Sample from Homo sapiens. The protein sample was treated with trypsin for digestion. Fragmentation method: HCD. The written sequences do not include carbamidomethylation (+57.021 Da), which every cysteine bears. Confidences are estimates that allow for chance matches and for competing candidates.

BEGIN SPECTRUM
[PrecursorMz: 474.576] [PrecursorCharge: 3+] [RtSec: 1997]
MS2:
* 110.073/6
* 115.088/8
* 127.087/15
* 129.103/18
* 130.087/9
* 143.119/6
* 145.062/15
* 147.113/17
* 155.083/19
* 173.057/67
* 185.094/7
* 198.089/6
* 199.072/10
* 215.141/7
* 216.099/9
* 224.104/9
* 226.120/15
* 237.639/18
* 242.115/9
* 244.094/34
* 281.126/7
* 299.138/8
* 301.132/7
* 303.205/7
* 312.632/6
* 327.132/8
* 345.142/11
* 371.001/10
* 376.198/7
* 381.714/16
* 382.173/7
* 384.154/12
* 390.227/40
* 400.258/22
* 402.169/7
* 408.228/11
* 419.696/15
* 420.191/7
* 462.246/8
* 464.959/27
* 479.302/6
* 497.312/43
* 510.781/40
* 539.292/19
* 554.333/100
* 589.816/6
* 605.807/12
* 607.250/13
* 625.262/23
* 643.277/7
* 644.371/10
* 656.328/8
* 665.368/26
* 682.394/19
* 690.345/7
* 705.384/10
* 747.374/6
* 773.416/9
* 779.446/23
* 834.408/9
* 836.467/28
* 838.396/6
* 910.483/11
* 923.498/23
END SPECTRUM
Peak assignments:
m/z 147.113: y1
m/z 303.205: y3
m/z 400.258: y4
m/z 497.312: y5
m/z 554.333: y6
m/z 682.394: y7
m/z 779.446: y8
m/z 390.227: y8^2+
m/z 836.467: y9
m/z 923.498: y10
m/z 510.781: y11^2+
m/z 539.292: y12^2+
m/z 589.816: y13^2+
m/z 173.057: b2
m/z 244.094: b3
m/z 345.142: b4
m/z 643.277: b8
m/z 129.103: y1-H2O
m/z 130.087: y1-NH3
m/z 665.368: y7-NH3
m/z 381.714: y8-NH3^2+
m/z 327.132: b4-H2O
m/z 384.154: b5-H2O
m/z 625.262: b8-H2O
m/z 145.062: a2
m/z 216.099: a3
m/z 127.087: internal-GP-CO
m/z 155.083: internal-GP
m/z 185.094: internal-PS
m/z 224.104: internal-GPS-H2O
m/z 226.120: internal-PQ
m/z 242.115: internal-GPS
m/z 299.138: internal-GPSG
Peptide call: DGATGPSGPQGPPGVK
P(correct): 99%
Modified residues: none
Elemental formula: C60H96N18O22
Intensity explained: 72%
Bond coverage: 13 of 15
Organism: Homo sapiens
Order not fixed by the main ion series: D1-G2, G14-V15